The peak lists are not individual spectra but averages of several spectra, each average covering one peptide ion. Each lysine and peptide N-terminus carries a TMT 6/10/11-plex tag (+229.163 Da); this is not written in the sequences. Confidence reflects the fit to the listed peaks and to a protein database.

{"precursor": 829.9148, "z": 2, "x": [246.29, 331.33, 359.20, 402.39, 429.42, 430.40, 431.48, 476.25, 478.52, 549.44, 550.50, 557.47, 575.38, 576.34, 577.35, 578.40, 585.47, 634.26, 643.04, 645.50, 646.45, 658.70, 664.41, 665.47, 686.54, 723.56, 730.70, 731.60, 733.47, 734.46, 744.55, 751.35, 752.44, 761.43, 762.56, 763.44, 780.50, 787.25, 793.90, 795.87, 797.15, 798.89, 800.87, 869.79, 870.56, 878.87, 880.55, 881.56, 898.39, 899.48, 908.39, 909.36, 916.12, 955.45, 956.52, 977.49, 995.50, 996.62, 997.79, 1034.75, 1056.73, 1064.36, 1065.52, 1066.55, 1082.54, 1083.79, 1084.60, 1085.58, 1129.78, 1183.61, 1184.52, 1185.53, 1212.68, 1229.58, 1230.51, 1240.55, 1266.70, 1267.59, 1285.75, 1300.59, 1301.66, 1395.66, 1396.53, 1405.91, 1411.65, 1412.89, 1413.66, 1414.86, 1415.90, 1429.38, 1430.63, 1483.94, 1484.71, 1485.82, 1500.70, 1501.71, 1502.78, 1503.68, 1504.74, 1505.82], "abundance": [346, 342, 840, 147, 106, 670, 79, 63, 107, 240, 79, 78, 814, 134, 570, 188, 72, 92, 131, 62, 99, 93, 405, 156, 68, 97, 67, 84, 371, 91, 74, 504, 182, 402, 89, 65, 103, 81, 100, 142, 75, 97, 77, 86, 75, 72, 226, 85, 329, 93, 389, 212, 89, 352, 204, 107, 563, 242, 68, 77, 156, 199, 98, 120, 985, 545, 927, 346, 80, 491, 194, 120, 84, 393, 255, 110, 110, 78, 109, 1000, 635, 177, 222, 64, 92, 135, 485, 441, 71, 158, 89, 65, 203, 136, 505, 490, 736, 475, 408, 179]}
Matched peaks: y2 = 246.29; a1 = 331.33; b1 = 359.20; a2 = 402.39; b2 = 430.40; b2 isotope = 431.48; y4 = 476.25; a3 = 549.44; y5-H2O = 557.47; y5 = 575.38; y5 isotope = 576.34; b3 = 577.35; b3 isotope = 578.40; b4-H2O = 646.45; b4 = 664.41; b4 isotope = 665.47; b5-H2O = 733.47; b5-H2O isotope = 734.46; b5 = 751.35; b5 isotope = 752.44; y7 = 761.43; y7 isotope = 762.56; b6-H2O = 880.55; b6-H2O isotope = 881.56; b6 = 898.39; b6 isotope = 899.48; y8 = 908.39; y8 isotope = 909.36; b7 = 955.45; b7 isotope = 956.52; y9-H2O = 977.49; y9 = 995.50; y9 isotope = 996.62; b8-H2O = 1066.55; y10 = 1082.54; b8 = 1084.60; b8 isotope = 1085.58; b9 = 1183.61; b9 isotope = 1184.52; y11 = 1229.58; y11 isotope = 1230.51; b10-H2O = 1266.70; b10-H2O isotope = 1267.59; y12 = 1300.59; y12 isotope = 1301.66; b11-H2O = 1395.66; b11 = 1413.66; b11 isotope = 1414.86; b12 = 1484.71; b12 isotope = 1485.82
Interpretation: EAFSSFGEVTEAR
Reliability: 99%
Calculated mass: 1657.8151 Da
Cleavages seen: 11 of 12
Order not shown by the fragments: T10-E11

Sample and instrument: The sample material stems from Zea mays. The peptide ions were fragmented by CID. The fragment scans are low resolution (about ±0.5 m/z).